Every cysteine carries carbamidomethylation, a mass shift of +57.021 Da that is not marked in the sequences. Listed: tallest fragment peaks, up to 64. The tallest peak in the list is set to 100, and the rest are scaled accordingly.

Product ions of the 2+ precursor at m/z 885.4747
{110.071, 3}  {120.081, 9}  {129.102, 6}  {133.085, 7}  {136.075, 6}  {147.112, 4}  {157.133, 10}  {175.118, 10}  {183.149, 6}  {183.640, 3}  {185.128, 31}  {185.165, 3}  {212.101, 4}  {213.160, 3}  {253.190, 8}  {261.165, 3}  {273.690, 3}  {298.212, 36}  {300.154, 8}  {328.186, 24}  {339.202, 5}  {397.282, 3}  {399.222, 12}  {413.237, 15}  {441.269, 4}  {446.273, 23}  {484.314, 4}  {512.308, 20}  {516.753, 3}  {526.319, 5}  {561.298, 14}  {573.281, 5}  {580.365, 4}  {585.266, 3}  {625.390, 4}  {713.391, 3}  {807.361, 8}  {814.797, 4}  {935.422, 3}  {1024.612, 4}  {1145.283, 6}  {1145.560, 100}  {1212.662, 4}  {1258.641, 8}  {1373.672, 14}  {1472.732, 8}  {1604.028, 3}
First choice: ALIVDIPLQMDDGTIR
Conf.: very strong, 99%
Mods: none; Molecular formula: C77H132N20O25S; Residues the ladder does not order: A1-L2, P7-L8, M10-D11, G13-I15
Peak identities:
{110.071, 3} [none]  {120.081, 9} [none]  {129.102, 6} [none]  {133.085, 7} [none]  {136.075, 6} [none]  {147.112, 4} [none]  {157.133, 10} [a2]  {175.118, 10} [y1]  {183.149, 6} [none]  {183.640, 3} [none]  {185.128, 31} [b2]  {185.165, 3} [int(IV-CO)]  {212.101, 4} [none]  {213.160, 3} [int(IV)]  {253.190, 8} [none]  {261.165, 3} [none]  {273.690, 3} [none]  {298.212, 36} [b3]  {300.154, 8} [none]  {328.186, 24} [int(IVD)]  {339.202, 5} [int(PLQ)]  {397.282, 3} [b4]  {399.222, 12} [none]  {413.237, 15} [none]  {441.269, 4} [int(LIVD)]  {446.273, 23} [y4]  {484.314, 4} [a5]  {512.308, 20} [b5]  {516.753, 3} [none]  {526.319, 5} [none]  {561.298, 14} [y5]  {573.281, 5} [y10^2]  {580.365, 4} [none]  {585.266, 3} [int(PLQMD)]  {625.390, 4} [b6]  {713.391, 3} [none]  {807.361, 8} [y7]  {814.797, 4} [none]  {935.422, 3} [y8]  {1024.612, 4} [none]  {1145.283, 6} [none]  {1145.560, 100} [y10]  {1212.662, 4} [none]  {1258.641, 8} [y11]  {1373.672, 14} [y12]  {1472.732, 8} [y13]  {1604.028, 3} [none]

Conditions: enzyme=trypsin. Instrument of acquisition: Q Exactive HF-X.